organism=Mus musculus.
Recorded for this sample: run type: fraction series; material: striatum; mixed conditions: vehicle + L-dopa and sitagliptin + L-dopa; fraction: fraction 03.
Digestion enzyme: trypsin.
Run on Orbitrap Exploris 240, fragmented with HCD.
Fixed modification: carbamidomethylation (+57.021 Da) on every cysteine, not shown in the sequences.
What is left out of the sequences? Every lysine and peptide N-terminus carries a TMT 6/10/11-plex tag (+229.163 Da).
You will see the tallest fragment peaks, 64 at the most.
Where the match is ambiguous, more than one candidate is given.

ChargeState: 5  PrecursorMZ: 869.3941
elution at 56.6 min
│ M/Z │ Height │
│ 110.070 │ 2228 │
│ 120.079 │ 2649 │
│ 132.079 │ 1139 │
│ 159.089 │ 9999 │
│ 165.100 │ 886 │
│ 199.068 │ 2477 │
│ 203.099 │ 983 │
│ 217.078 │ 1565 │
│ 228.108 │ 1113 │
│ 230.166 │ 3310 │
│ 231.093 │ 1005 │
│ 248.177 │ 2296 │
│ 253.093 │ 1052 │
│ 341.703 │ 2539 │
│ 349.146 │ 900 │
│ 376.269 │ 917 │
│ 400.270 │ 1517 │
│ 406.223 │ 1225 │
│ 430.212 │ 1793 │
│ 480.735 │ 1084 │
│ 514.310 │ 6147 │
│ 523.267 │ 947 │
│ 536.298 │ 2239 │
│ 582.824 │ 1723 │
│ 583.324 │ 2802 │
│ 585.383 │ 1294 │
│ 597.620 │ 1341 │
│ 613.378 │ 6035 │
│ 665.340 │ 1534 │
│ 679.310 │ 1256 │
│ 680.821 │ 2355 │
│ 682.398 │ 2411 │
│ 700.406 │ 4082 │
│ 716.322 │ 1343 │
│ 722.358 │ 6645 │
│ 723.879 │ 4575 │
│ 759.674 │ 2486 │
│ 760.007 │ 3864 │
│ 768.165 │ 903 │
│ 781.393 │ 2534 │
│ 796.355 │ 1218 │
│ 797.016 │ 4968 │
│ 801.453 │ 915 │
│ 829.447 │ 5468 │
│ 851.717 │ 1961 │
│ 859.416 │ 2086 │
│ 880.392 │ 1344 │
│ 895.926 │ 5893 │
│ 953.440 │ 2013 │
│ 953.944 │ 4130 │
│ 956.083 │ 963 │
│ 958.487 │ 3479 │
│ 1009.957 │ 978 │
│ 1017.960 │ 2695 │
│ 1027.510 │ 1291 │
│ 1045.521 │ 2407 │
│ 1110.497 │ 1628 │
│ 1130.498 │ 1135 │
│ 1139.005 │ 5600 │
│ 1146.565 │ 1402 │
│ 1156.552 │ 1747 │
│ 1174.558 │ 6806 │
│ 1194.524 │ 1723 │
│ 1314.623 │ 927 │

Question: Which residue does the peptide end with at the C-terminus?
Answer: K, lysine.

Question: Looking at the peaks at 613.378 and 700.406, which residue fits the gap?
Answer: gap=87.028; residue=serine (S); residue mass=87.032

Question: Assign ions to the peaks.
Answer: 159.089: imm W, 1174.558: b(9), 722.358: y(4), 514.310: b(3), 613.378: b(4), 895.926: y(12)++, 1139.005: y(17)++, 829.447: b(6), 723.879: y(8)++, 953.944: y(13)++ isotope, 700.406: b(5), 760.007: y(17)+++ isotope, 958.487: b(7), 230.166: whole tag, 1017.960: y(14)++, 120.079: imm F, 781.393: y(9)++, 759.674: y(17)+++, 199.068: internal SE-H2O, 682.398: b(5)-H2O, 1045.521: b(8), 536.298: y(2), 110.070: imm H, 859.416: y(5), 953.440: y(13)++, 430.212: y(5)++, 1156.552: b(9)-H2O, 1194.524: y(18)-NH3++, 1110.497: y(16)++, 217.078: internal SE, 665.340: y(3), 400.270: b(2), 1146.565: a(9), 880.392: y(20)+++, 597.620: y(12)+++, 585.383: a(4), 1027.510: b(8)-H2O, 1130.498: y(17)-NH3++, 480.735: y(6)++, 231.093: internal TE, 203.099: internal TE-CO, 376.269: y(1), 801.453: a(6), 349.146: internal NSF

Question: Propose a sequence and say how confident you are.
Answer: AVNVSEESEWTENSFQGGQEDGGDDKETHGECK, probability 0.99